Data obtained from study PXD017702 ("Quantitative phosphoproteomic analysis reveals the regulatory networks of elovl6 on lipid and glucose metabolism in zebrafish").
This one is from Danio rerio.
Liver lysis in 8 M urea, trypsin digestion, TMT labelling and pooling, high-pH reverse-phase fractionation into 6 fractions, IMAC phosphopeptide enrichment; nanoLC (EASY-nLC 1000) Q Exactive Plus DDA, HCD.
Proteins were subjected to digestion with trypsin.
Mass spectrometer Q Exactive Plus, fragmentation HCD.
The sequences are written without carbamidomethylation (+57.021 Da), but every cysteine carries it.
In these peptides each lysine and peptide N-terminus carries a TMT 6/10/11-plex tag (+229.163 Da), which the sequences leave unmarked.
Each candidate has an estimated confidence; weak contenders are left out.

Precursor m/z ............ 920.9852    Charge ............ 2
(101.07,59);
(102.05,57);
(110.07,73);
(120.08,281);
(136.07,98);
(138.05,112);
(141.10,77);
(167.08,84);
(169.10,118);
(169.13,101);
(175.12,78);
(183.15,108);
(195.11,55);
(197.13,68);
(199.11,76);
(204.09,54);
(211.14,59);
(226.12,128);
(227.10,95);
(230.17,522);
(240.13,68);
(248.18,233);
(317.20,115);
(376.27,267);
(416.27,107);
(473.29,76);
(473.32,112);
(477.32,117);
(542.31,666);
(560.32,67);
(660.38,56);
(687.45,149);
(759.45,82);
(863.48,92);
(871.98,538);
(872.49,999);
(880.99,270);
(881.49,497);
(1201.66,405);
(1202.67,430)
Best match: SVGS[+79.9663]PPISFLQRPF (prob. 0.90)
PTMs: phosphorylation on S4
Chemical formula: C80[13C]4H131N19[15N]O24P
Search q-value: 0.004
Source protein: RNA polymerase I-specific transcription initiation factor RRN3 (rrn3, A0A0R4ICI5)
Protein positions: 599-612
Protein's organism: Danio rerio
Order not shown by the fragments: P5-F9, L10-F14
Peak annotations: p-H3PO4++ isotope at 872.49 | b4-H3PO4 at 542.31 | p-H3PO4++ at 871.98 | whole tag at 230.17 | y10 isotope at 1202.67 | y10 at 1201.66 | F immonium at 120.08 | b1 at 317.20 | b2 at 416.27 | b3 at 473.29 | Q immonium at 101.07 | y5 at 660.38